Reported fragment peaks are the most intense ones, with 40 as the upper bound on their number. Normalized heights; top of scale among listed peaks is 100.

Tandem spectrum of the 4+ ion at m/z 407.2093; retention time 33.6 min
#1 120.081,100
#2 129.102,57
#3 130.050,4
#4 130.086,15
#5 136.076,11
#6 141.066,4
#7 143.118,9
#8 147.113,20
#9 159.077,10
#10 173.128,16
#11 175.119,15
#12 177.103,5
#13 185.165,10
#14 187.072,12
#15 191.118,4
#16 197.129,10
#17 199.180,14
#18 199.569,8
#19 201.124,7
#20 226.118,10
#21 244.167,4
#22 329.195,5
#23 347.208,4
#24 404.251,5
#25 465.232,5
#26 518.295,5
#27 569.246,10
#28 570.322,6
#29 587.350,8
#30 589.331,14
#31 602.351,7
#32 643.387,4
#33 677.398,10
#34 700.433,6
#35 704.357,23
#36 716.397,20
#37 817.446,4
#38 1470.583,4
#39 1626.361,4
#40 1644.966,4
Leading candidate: FKAFEGELDANKEK
How sure: near certain
PTMs: none
Molecular formula: C73H112N18O24
Theoretical neutral mass: 1624.8097 Da
From protein: Spectrin beta chain (A0A3Q0KNV9)
Protein positions: 1321-1334
Species: Schistosoma mansoni
Precursor neutral mass: 1624.808 Da
Peak identities: 120.081 immonium F, 129.102 y1-H2O, 130.086 y1-NH3, 147.113 y1, 159.077 int(EG-CO), 187.072 int(EG), 329.195 b3-H2O, 347.208 b3, 404.251 y3, 465.232 y8-NH3²⁺, 518.295 y4, 589.331 y5, 704.357 y6, 817.446 y7

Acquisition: Sample species: Schistosoma mansoni. The proteins were cleaved with trypsin.